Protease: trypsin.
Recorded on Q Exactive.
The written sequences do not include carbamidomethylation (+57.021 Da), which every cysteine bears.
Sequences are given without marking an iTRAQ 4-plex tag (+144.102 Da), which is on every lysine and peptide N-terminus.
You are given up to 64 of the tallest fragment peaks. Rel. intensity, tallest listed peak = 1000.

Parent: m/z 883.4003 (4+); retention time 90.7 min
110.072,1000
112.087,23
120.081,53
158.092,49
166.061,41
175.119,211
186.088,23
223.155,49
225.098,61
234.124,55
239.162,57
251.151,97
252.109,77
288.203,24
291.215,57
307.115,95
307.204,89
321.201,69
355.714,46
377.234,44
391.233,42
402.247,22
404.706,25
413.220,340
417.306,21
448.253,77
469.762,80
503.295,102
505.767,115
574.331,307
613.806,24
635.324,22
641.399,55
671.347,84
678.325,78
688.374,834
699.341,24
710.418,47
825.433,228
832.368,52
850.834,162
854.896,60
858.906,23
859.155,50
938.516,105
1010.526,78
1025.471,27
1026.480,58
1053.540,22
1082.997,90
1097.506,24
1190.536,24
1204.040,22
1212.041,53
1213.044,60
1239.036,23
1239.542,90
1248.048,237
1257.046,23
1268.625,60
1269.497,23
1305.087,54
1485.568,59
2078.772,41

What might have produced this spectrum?
KSHS[+79.9663]ANDSEEFFREDDSGADLHNATNLR [95%]

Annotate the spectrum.
110.072	immonium H
112.087	immonium R-NH3
120.081	immonium F
158.092	y1-NH3+
175.119	y1+
186.088	int(AN)
223.155	int(LH-CO)
225.098	int(SH)
251.151	int(LH)
252.109	int(HN)
288.203	y2+
321.201	b3++
355.714	b4-H3PO4++
391.233	b5-H3PO4++
402.247	y3+
404.706	b4++
413.220	y7++
417.306	b1+
448.253	b6-H3PO4++
469.762	y8++
503.295	y4+
505.767	b7-H3PO4++
574.331	y5+
613.806	b9-H3PO4++
641.399	b3+
671.347	y6-NH3+
678.325	b10-H3PO4++
688.374	y6+
710.418	b4-H3PO4+
825.433	y7+
858.906	p-H3PO4++++
859.155	p-H3PO4++++ 13C
938.516	y8+
1010.526	b7-H3PO4+
1025.471	b15-H3PO4++
1053.540	y9+
1082.997	b16-H3PO4++
1190.536	b19-H3PO4++
1212.041	y21++
1239.542	b19++
1248.048	b20-H3PO4++
1268.625	y12+

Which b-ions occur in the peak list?
b1, b3, b4 and b19.

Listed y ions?
y1, y2, y3, y4, y5, y6, y7, y8, y9, y12 and y21.

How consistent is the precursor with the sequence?
Theory gives m/z 883.4008; the error is then -0.5 ppm.

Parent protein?
Uncharacterized protein KIAA0930 homolog (Q3UE31), residues 321 to 348; the same sequence is also encoded elsewhere (other genes: 2).